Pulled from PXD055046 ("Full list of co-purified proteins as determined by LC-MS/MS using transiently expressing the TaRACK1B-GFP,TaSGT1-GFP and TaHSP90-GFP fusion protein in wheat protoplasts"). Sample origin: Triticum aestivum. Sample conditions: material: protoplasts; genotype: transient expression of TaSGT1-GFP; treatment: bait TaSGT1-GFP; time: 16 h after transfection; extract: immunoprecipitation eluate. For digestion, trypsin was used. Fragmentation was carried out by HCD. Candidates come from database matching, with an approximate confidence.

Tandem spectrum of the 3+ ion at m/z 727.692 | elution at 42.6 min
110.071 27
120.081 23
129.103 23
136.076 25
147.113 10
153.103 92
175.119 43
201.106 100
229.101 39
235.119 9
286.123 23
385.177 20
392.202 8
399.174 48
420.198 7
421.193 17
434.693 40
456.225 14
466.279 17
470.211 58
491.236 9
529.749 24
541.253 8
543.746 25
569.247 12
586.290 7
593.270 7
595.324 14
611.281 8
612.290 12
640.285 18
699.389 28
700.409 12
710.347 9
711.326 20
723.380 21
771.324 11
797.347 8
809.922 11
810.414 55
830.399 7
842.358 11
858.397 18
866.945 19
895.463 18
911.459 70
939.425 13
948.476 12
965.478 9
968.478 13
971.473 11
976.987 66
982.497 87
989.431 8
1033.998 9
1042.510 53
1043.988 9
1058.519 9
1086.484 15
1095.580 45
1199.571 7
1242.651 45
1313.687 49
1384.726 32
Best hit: PMGYGGPHAAFLATSQEYKR
Confidence: secure
Modified residues: none
Molecular formula: C98H145N27O28S
Calculated monoisotopic mass: 2180.0473 Da
Matched intensity: 72%
Cleavages seen: 16 of 19
Cleavage: one end was not made by the enzyme
Residues whose order the peaks leave open: P7-H8, Y18-K19
Assignments:
110.071 27 imm H
120.081 23 imm F
129.103 23 n/a
136.076 25 imm Y
147.113 10 n/a
153.103 92 n/a
175.119 43 y1+
201.106 100 a2+
229.101 39 b2+
235.119 9 internal-PH
286.123 23 b3+
385.177 20 n/a
392.202 8 n/a
399.174 48 b8++
420.198 7 n/a
421.193 17 n/a
434.693 40 b9++
456.225 14 n/a
466.279 17 y3+
470.211 58 b10++
491.236 9 n/a
529.749 24 n/a
541.253 8 n/a
543.746 25 b11++
569.247 12 n/a
586.290 7 n/a
593.270 7 n/a
595.324 14 y4+
611.281 8 n/a
612.290 12 n/a
640.285 18 n/a
699.389 28 n/a
700.409 12 n/a
710.347 9 n/a
711.326 20 n/a
723.380 21 y5+
771.324 11 n/a
797.347 8 b8+
809.922 11 y14++
810.414 55 y6+
830.399 7 n/a
842.358 11 n/a
858.397 18 b17++
866.945 19 y16++
895.463 18 n/a
911.459 70 y7+
939.425 13 b10+
948.476 12 y17++
965.478 9 y8-NH3+
968.478 13 y18-NH3++
971.473 11 n/a
976.987 66 y18++
982.497 87 y8+
989.431 8 n/a
1033.998 9 y19-NH3++
1042.510 53 y19++
1043.988 9 n/a
1058.519 9 n/a
1086.484 15 b11+
1095.580 45 y9+
1199.571 7 b12+
1242.651 45 y10+
1313.687 49 y11+
1384.726 32 y12+